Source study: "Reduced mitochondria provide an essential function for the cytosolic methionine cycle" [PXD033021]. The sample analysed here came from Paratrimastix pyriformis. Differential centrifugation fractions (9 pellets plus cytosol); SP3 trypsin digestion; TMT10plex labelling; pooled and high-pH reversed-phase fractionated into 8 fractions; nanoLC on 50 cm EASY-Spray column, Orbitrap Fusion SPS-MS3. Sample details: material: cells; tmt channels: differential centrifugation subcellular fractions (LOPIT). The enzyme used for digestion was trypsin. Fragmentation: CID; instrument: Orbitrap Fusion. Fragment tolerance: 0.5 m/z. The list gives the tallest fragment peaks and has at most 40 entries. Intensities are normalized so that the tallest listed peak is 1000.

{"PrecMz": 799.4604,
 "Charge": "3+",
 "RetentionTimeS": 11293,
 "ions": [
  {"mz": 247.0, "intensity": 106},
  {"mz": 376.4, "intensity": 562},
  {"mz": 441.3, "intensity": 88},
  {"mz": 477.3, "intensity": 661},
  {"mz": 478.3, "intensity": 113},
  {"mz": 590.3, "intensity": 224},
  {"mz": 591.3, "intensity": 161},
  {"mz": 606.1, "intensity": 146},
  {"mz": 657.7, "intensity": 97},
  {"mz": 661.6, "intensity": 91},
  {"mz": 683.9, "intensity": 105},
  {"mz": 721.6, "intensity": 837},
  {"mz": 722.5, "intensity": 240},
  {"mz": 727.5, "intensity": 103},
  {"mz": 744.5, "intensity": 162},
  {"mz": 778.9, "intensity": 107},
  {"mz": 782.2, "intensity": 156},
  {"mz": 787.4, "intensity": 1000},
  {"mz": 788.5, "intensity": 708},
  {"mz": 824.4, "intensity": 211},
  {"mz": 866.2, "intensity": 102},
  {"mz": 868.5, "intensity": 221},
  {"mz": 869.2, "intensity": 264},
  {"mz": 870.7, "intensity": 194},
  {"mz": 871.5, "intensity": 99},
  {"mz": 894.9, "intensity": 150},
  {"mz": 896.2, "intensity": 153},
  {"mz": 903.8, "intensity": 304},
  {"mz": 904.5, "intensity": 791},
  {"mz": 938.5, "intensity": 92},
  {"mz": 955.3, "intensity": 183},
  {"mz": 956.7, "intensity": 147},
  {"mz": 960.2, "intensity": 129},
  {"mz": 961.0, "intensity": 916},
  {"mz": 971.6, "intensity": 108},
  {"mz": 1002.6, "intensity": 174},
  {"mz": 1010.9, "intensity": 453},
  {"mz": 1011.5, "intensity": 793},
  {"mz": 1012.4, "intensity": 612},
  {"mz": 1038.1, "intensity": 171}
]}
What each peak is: 787.4 is b13^2+ | 961.0 is b16^2+ | 721.6 is b12^2+ | 477.3 is y2 | 376.4 is y1 | 1010.9 is b17^2+ | 903.8 is b15^2+ | 590.3 is y3 | 868.5 is b14^2+ or y14-H2O^2+ | 824.4 is y5 | 870.7 is b6 | 955.3 is y6 | 478.3 is y2 isotope | 971.6 is b7 | 871.5 is b6 isotope | 938.5 is y6-NH3 | 661.6 is y4
Top hit: [TMT6plex]-VVNTNITGTVNVMYALTK[TMT6plex], probability 90%
Chemical formula: C101[13C]8H184N24[15N]2O31S
Precursor mass error: +1.8 ppm
Backbone bonds with an ion: 8 of 17
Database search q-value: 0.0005
Neutral mass: 2395.359 Da
Residues the ladder does not order: V1-I6, G8-V12